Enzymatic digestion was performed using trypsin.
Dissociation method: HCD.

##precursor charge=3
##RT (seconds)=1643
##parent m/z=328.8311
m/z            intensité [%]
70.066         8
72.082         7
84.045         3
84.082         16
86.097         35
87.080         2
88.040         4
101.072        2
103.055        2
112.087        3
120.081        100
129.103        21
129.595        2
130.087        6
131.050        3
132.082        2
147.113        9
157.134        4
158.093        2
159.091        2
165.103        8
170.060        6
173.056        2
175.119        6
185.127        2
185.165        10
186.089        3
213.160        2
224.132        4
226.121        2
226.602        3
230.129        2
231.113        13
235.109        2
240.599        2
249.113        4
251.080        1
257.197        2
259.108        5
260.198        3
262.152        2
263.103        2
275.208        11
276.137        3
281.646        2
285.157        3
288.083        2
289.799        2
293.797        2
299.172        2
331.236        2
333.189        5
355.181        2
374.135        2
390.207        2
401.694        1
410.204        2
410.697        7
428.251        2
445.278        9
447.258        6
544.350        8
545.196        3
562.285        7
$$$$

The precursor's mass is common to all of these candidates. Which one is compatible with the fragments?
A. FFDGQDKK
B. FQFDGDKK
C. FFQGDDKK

Option B.

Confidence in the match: confident, 99%
Identified fragments: imm(Q-NH3) (84.045); imm(K-NH3) (84.082); imm(D) (88.040); imm(Q) (101.072); imm(F) (120.081); y1-H2O (129.103); y2-NH3++ (129.595); y1-NH3 (130.087); y1 (147.113); internal-DG (173.056); y4++ (224.132); internal-FD-CO (235.109); y2-H2O (257.197); b2-NH3 (259.108); internal-FD (263.103); y2 (275.208); b2 (276.137); y5++ (281.646); internal-DGD (288.083); y6++ (355.181); y7-H2O++ (410.204); y7-NH3++ (410.697); y4 (447.258); y5 (562.285)